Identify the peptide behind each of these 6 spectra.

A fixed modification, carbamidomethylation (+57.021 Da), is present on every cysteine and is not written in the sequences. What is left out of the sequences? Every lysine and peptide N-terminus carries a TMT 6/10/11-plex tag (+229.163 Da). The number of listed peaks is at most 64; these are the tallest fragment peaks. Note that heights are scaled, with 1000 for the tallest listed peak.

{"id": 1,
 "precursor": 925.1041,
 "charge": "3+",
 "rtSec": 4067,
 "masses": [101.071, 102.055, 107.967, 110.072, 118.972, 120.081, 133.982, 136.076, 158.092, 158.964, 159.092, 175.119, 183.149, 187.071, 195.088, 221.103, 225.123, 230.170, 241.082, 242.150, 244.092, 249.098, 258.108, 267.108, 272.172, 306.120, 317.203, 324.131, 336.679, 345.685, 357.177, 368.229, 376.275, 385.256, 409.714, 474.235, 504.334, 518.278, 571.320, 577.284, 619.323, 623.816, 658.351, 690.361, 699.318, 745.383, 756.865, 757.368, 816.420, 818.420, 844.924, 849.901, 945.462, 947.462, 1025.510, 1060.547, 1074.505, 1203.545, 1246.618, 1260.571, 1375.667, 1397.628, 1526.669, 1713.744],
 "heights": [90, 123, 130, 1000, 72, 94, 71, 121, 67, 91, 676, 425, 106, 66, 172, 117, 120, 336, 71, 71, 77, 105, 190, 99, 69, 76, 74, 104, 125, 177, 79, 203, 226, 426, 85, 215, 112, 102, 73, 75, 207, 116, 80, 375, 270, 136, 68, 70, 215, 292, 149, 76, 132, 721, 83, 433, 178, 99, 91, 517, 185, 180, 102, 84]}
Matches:
  SSNTAQEIWEHGEEEASSGEPLR picked at isotope +1 (99%)
Matched intensity: 76%; Source protein: Apolipoprotein B receptor (Apobr, Q8VBT6)
Peak identities:
y1 +R	175.119
y3 +PL	385.256
y5 +GE	571.320
y6 +S	658.351
y7 +S	745.383
y8 +A	816.420
y9 +E	945.462
y10 +E	1074.505
y11 +E	1203.545
y12 +G	1260.571
y13 +H	1397.628
y13 2+	699.318
y14 +E	1526.669
b1 +S	317.203
b3 +SN	518.278
b4 +T	619.323
b5 +A	690.361
b6 +Q	818.420
b7 +E	947.462
b8 +I	1060.547
b9 +W	1246.618
b10 +E	1375.667
b11 2+ +H	756.865
b13 2+ +GE	849.901
y1-NH3	158.092
y3-NH3	368.229
internal-GE	187.071
internal-HG	195.088
internal-EH-H2O	249.098
internal-QE	258.108
internal-EH	267.108
internal-EHG-H2O	306.120
internal-EHG	324.131
imm. Q	101.071
imm. E	102.055
imm. H	110.072
imm. W	159.092
tag ion	230.170
b11 2+ isotope	757.368

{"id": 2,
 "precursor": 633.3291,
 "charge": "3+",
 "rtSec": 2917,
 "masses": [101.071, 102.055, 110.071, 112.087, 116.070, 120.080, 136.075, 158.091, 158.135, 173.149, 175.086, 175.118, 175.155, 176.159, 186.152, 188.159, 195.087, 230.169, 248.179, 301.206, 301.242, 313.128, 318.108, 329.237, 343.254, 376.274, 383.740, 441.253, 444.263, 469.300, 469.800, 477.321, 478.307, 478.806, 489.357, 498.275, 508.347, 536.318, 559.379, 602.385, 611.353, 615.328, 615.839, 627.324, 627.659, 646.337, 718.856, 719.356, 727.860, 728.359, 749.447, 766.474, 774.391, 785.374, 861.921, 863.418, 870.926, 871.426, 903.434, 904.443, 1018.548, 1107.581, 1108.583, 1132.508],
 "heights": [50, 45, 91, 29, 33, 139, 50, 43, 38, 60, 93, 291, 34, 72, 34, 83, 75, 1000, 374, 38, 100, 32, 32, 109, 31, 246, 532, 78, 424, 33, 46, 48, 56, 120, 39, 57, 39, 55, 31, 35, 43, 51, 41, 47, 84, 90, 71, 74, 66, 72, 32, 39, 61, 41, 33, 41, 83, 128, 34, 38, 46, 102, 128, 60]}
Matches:
  VDW[Oxidation]QENDFSKR (90%)
Matched intensity: 60%; Source protein: Acetyl-CoA carboxylase 1 (Acaca, Q5SWU9)
Peak identities:
y1 +R	175.118
y4 +FSK	766.474
y4 2+	383.740
y5 2+ +D	441.253
y6 2+ +N	498.275
y9 2+ +W[Oxidation]QE	727.860
y10 2+ +D	785.374
b1 +V	329.237
b2 +D	444.263
b3 +W[Oxidation]	646.337
b4 +Q	774.391
b5 +E	903.434
b7 +ND	1132.508
y1-NH3	158.091
y3-NH3	602.385
y4-NH3	749.447
y9-H2O 2+	718.856
a1	301.242
precursor-H2O 3+	627.324
precursor-NH3 3+	627.659
internal-DW[Oxidation]	318.108
imm. Q	101.071
imm. E	102.055
imm. R-NH3	112.087
imm. F	120.080
tag ion	230.169
y9-H2O 2+ isotope	719.356
y9 2+ isotope	728.359
b5 isotope	904.443

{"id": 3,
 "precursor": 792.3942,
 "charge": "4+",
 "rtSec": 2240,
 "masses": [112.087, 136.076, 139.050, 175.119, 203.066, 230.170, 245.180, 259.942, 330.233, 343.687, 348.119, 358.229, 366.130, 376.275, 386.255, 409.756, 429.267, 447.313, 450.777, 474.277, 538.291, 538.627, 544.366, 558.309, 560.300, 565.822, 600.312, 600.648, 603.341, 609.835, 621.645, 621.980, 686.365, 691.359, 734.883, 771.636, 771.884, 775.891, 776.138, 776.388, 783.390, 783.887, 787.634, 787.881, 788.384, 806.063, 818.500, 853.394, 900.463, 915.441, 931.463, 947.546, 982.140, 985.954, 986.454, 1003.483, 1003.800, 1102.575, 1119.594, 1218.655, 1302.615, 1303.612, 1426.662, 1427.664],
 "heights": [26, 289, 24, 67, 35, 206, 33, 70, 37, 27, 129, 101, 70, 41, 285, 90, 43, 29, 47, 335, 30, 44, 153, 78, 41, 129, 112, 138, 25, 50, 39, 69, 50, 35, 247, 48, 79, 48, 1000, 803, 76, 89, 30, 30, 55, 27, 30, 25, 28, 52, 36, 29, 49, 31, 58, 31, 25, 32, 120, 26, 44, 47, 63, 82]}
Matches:
  QAEQSSAAGQDGEAGRM[Oxidation]DTEEARPAK picked at isotope +2 (90%)
Matched intensity: 53%; Source protein: RNA-binding protein PNO1 (Pno1, Q9CPS7)
Peak identities:
y1 +K	376.275
y2 +A	447.313
y3 +P	544.366
y5 2+ +AR	386.255
y6 2+ +E	450.777
y8 2+ +TE	565.822
y15 3+	621.645
b1 +Q	358.229
b2 +A	429.267
b3 +E	558.309
b4 +Q	686.365
b7 +SSA	931.463
b11	1302.615
a1	330.233
precursor-CH4SO 4+	775.891
precursor-NH3 4+	787.634
imm. R-NH3	112.087
tag ion	230.170
y15 3+ isotope	621.980
precursor-CH4SO 4+ isotope	776.138
precursor-CH4SO 4+ 2nd isotope	776.388
precursor-NH3 4+ isotope	787.881
b11 isotope	1303.612

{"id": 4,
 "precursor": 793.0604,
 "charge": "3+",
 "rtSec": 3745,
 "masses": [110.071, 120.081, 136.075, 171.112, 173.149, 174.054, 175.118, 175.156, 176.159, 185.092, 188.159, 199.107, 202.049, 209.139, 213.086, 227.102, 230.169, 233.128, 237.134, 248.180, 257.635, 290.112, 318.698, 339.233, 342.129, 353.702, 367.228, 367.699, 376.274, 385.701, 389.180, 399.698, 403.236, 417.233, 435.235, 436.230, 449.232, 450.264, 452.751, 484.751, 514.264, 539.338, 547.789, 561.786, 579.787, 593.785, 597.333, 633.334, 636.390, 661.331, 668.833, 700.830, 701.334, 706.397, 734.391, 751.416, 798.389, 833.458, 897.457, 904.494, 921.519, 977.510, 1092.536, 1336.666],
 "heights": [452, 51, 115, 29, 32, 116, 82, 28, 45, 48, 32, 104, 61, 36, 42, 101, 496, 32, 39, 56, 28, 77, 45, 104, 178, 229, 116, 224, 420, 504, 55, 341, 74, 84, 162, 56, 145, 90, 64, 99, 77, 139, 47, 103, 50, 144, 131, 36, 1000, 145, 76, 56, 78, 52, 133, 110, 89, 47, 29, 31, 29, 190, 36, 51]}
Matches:
  HM[Oxidation]FHVAW[Dioxidation]VDPEDPYK (90%)
Matched intensity: 75%; Source protein: Acetyl-CoA carboxylase 1 (Acaca, Q5SWU9)
Peak identities:
y1 +K	376.274
y2 +Y	539.338
y3 +P	636.390
y3 2+	318.698
y4 +D	751.416
y6 +PE	977.510
y7 +D	1092.536
b1 +H	367.228
b2 +M[Oxidation]	514.264
b2 2+	257.635
b3 +F	661.331
b4 +H	798.389
b4 2+	399.698
b5 +V	897.457
b5 2+	449.232
b6 2+ +A	484.751
b7 2+ +W[Dioxidation]	593.785
b9 2+ +VD	700.830
y4-NH3	734.391
y4-NH3 2+	367.699
b2-CH4SO	450.264
b3-CH4SO	597.333
b5-CH4SO	833.458
b6-CH4SO	904.494
b9-CH4SO	1336.666
a1	339.233
a3	633.334
internal-VA	171.112
internal-DP-CO	185.092
internal-PE-CO	199.107
internal-HV-CO	209.139
internal-DP	213.086
internal-PE	227.102
internal-HV	237.134
internal-AW[Dioxidation]	290.112
internal-DPE	342.129
internal-VAW[Dioxidation]	389.180
imm. H	110.071
imm. F	120.081
imm. Y	136.075
tag ion	230.169
b9 2+ isotope	701.334

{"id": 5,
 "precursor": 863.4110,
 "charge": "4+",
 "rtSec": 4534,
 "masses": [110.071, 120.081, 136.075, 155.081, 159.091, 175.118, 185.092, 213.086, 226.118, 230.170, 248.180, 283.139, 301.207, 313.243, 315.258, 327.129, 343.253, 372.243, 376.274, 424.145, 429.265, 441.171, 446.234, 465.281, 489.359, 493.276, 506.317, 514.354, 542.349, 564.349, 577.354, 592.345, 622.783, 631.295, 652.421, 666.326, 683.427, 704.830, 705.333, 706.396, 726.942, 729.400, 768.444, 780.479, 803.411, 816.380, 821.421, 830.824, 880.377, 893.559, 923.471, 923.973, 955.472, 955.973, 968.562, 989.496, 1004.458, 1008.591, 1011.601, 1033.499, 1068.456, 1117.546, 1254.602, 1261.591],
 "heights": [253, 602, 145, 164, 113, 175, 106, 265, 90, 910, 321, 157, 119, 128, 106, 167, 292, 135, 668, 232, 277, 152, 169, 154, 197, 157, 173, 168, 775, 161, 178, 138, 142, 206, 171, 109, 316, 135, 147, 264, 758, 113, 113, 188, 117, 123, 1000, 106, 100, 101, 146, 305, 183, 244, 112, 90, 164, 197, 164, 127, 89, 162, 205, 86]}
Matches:
  IYAEDPDNNFMPGAGPLVHLSTPSADM[Oxidation]STR picked at isotope +2 (90%)
Matched intensity: 49%; Source protein: Methylcrotonoyl-CoA carboxylase subunit alpha, mitochondrial (Mccc1, Q99MR8)
Peak identities:
y1 +R	175.118
y8	880.377
y10 +ST	1068.456
y19 2+	955.472
b1 +I	343.253
b2 +Y	506.317
b3 +A	577.354
b4 +E	706.396
b5 +D	821.421
b7 +PD	1033.499
b9 +NN	1261.591
y4-CH4SO	446.234
y8-CH4SO	816.380
y10-CH4SO	1004.458
y11-CH4SO	1117.546
y12-CH4SO	1254.602
y19-CH4SO 2+	923.471
b5-H2O	803.411
a1	315.258
internal-PGA	226.118
internal-PGAG	283.139
internal-PDN	327.129
internal-PDNN	441.171
internal-PGAGPL	493.276
imm. H	110.071
imm. F	120.081
imm. Y	136.075
tag ion	230.170
y19-CH4SO 2+ isotope	923.973
y19 2+ isotope	955.973

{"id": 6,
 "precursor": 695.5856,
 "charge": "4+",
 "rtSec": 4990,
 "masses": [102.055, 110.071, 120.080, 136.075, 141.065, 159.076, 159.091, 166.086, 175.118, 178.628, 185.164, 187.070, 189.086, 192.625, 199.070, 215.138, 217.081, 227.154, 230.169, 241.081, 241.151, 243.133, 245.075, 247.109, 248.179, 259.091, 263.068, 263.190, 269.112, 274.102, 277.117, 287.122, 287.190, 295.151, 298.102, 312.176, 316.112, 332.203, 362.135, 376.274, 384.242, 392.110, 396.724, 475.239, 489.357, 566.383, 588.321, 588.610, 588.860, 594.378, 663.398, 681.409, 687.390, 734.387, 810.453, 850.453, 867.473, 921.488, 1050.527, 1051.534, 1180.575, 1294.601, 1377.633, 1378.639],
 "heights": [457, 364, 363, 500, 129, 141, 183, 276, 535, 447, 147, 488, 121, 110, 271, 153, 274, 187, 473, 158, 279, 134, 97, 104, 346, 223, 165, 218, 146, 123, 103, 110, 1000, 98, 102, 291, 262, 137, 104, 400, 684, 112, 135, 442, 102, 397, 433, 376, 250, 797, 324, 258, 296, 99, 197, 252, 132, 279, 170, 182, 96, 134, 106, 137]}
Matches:
  GPPLSEGEELVM[Oxidation]DEEAYVLYHR picked at isotope +1 (90%)
Matched intensity: 72%; Source protein: Glutamate-rich WD repeat-containing protein 1 (Grwd1, Q810D6)
Peak identities:
y1 +R	175.118
y2 +H	312.176
y3 +Y	475.239
y4 +L	588.321
y5 +V	687.390
y6 +Y	850.453
y7 +A	921.488
y8 +E	1050.527
y10 +DE	1294.601
b1 +G	287.190
b2 +P	384.242
b4 +PL	594.378
b5 +S	681.409
b6 +E	810.453
b7 +G	867.473
y2-NH3	295.151
y11-CH4SO	1377.633
b5-H2O	663.398
a4	566.383
internal-EG-CO	159.076
internal-EG	187.070
internal-SE-CO	189.086
internal-SE-H2O	199.070
internal-EL-CO	215.138
internal-SE	217.081
internal-EE-H2O	241.081
internal-EL	243.133
internal-DE	245.075
internal-VM[Oxidation]	247.109
internal-EE	259.091
internal-M[Oxidation]D	263.068
internal-SEG	274.102
internal-EGE-H2O	298.102
internal-EGE	316.112
internal-VM[Oxidation]D	362.135
internal-M[Oxidation]DE	392.110
imm. E	102.055
imm. H	110.071
imm. Y	136.075
tag ion	230.169
y8 isotope	1051.534
y11-CH4SO isotope	1378.639

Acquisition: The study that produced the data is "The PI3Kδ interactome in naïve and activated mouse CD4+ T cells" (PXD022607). Organism(s): Mus musculus. Sample details: material: CD4+ T cell blasts; extract: streptavidin affinity purification; mixed: p110δ-AviTag vs control pull-down, unstimulated vs TCR-stimulated. The proteins were cleaved with trypsin. MS2 spectra: HCD, acquired on Q Exactive Plus.